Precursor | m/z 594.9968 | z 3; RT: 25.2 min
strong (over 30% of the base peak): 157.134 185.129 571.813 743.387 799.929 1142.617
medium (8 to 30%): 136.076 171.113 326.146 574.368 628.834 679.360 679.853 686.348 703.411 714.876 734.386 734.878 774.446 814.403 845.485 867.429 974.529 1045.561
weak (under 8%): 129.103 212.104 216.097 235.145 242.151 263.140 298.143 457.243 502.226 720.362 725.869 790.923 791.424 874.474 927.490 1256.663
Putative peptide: ALIGATNPAEAAEGTIRK
Probability: 99%
Chemical formula: C76H131N23O26 | Monoisotopic mass: 1781.9636 Da | Mass error: +2.8 ppm | Matched intensity: 85% | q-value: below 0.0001 | Protein match: Nucleoside diphosphate kinase (ndk, F0RH61) | Protein positions: 88-105 | Measured neutral mass: 1781.969 Da
Ion assignments:
- 129.10: y1-H2O+
- 157.13: a2+
- 171.11: internal-IG
- 185.13: b2+
- 212.10: internal-NP
- 216.10: internal-TN
- 242.15: internal-IGA
- 298.14: internal-PAE
- 571.81: y11++
- 574.37: y5+
- 628.83: y12++
- 679.36: y13++
- 703.41: y6+
- 714.88: y14++
- 734.39: y15-H2O++
- 734.88: y15-NH3++
- 743.39: y15++
- 774.45: y7+
- 790.92: y16-H2O++
- 791.42: y16-H2O++ M+1
- 799.93: y16++
- 845.49: y8+
- 974.53: y9+
- 1045.56: y10+
- 1142.62: y11+
- 1256.66: y12+

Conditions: Organisms in this study: Cellulophaga lytica and Pseudosulfitobacter pseudonitzschiae. Conditions of this sample: material: cells from agar colonies; medium: RMAR agar (1.2% agar). Enzyme: trypsin. Acquired on Orbitrap Exploris 480 with HCD.